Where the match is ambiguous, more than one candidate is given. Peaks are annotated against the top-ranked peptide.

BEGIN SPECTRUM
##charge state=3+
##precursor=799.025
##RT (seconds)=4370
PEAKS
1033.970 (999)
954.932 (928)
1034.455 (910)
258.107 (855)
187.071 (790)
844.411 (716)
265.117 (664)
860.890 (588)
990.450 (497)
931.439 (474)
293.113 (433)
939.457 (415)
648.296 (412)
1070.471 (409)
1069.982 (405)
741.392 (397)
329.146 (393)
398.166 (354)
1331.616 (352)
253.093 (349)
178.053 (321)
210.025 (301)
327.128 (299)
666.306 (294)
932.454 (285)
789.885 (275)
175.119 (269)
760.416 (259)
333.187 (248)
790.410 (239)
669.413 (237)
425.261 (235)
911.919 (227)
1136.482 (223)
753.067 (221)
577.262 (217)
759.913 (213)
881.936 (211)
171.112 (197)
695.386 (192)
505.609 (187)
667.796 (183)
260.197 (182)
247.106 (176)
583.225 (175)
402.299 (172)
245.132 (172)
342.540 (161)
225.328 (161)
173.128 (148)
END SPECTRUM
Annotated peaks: -
ID: no confident match
Observed mass: 2394.053 Da

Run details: The study's record names Homo sapiens and Mus musculus. Cleavage enzyme: trypsin. The instrument was Q Exactive.